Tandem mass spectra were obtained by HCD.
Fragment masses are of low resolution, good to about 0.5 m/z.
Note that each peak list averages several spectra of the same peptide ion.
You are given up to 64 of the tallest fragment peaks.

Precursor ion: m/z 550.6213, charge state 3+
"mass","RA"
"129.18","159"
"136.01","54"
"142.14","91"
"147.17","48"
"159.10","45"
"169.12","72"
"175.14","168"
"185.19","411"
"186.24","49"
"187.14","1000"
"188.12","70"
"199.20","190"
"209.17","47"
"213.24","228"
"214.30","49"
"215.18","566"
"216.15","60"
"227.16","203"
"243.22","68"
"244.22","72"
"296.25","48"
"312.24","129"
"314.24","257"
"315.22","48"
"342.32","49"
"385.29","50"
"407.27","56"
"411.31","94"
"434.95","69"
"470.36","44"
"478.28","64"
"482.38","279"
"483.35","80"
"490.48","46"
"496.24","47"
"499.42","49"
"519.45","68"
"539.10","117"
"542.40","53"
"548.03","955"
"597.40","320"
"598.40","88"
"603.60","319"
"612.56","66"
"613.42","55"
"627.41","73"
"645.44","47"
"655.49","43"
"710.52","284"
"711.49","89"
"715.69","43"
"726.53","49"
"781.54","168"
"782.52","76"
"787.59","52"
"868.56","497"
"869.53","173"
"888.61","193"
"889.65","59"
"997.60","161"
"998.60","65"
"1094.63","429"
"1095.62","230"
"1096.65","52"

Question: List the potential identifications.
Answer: DVVLEPESALDAVHR
Conf.: 99%
Lower-ranked matches: none in contention

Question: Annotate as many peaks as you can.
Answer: y1 at 175.14, y2 at 312.24, y3 at 411.31, y4 at 482.38, y5 at 597.40, y6 at 710.52, y7 at 781.54, y8 at 868.56, y8²⁺ at 434.95, y9 at 997.60, y9²⁺ at 499.42, y10 at 1094.63, y10²⁺ at 548.03, y11²⁺ at 612.56, b2 at 215.18, b3 at 314.24, y10-H2O²⁺ at 539.10, y11-H2O²⁺ at 603.60, b3-H2O at 296.25, a2 at 187.14, y4 iso1 at 483.35, y5 iso1 at 598.40, y6 iso1 at 711.49, y9 iso1 at 998.60, y10 iso1 at 1095.62

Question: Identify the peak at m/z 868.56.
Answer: The signal at m/z 868.56 is annotated y8: the last 8 residues (SALDAVHR), charge 1+.

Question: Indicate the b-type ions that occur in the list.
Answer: b2 and b3.